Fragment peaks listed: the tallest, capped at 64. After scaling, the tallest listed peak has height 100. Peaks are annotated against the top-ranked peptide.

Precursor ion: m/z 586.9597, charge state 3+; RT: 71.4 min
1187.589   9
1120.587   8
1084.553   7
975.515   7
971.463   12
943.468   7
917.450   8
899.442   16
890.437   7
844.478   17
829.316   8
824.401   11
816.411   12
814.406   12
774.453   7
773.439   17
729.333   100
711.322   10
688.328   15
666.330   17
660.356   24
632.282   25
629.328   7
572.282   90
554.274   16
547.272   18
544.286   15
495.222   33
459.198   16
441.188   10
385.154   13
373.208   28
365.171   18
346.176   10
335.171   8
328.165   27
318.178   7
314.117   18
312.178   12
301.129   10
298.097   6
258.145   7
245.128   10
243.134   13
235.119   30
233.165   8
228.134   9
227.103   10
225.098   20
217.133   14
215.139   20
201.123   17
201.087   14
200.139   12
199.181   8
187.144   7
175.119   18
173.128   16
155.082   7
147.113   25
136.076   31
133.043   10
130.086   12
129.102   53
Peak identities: 147.11 is y_1 +K, 495.22 is y_4 +C[Carbamidomethyl]TS, 632.28 is y_5 +H, 729.33 is y_6 +P, 365.17 is y_6 2+, 943.47 is y_8 +TI, 1187.59 is y_10 +PF, 225.10 is b_2 +HS, 459.20 is b_4 +SF, 572.28 is b_5 +L, 335.17 is b_6 2+ +P, 917.45 is b_8 +FT, 129.10 is y_1-H2O, 130.09 is y_1-NH3, 711.32 is y_6-H2O, 824.40 is y_7-H2O, 441.19 is b_4-H2O, 554.27 is b_5-H2O, 899.44 is b_8-H2O, 544.29 is a_5, 187.14 is int. TI-CO, 215.14 is int. TI, 217.13 is int. PF-CO, 235.12 is int. PH, 245.13 is int. PF, 298.10 is int. HC[Carbamidomethyl], 328.17 is int. PFT-H2O, 346.18 is int. PFT, 133.04 is imm(C(cam))
First choice: HSSFLPFTIPHC[Carbamidomethyl]TSK (99%)
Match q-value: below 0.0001
Residues the ladder does not order: H1-S2, S3-F4, C12-S14

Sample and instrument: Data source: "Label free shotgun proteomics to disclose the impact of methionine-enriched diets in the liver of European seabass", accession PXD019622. The biological source of the sample is Dicentrarchus labrax. Experimental condition: material: liver; time: 85 days of feeding. Digestion: trypsin. Note that the instrument was Q Exactive.